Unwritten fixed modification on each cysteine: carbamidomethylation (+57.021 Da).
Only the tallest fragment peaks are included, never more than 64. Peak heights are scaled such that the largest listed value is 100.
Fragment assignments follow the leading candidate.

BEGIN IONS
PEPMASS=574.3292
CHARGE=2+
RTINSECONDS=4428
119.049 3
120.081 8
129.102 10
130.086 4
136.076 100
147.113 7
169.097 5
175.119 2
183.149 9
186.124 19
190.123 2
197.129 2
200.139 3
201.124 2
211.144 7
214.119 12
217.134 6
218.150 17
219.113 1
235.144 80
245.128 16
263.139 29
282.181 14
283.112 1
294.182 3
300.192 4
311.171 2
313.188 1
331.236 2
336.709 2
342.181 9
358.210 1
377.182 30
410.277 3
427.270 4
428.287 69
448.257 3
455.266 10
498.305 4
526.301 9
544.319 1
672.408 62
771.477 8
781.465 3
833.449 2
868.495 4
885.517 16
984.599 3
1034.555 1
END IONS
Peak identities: 147.113 y1, 218.150 y2, 331.236 y3, 428.287 y4, 672.408 y6, 336.709 y6²⁺, 771.477 y7, 885.517 y8, 263.139 b2, 377.182 b3, 129.102 y1-H2O, 130.086 y1-NH3, 200.139 y2-H2O, 201.124 y2-NH3, 410.277 y4-H2O, 868.495 y8-NH3, 245.128 b2-H2O, 235.144 a2, 183.149 int PI-CO, 186.124 int VN-CO, 197.129 int VP, 211.144 int PI, 214.119 int VN, 282.181 int PIA, 311.171 int NVP, 313.188 int VNV, 342.181 int PFP, 358.210 int FPI, 455.266 int PFPI, 526.301 int PFPIA, 120.081 Imm-F, 136.076 Imm-Y
Proposed sequence: YVNVPFPIAK (secure)
PTMs: none
Formula: C57H86N12O13
Precursor error: +0.1 ppm
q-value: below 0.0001
From protein: NAD-dependent epimerase/dehydratase domain-containing protein (LOC101245288, A0A3Q7I365)
Taxon: Solanum lycopersicum
Measured neutral mass: 1146.644 Da
Residues the ladder does not order: Y1-V2, P5-F6

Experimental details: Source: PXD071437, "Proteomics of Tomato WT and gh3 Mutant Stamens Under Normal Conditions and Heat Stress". Sample source (organism): Solanum lycopersicum. The peptides result from digestion with trypsin. The instrument was Q Exactive.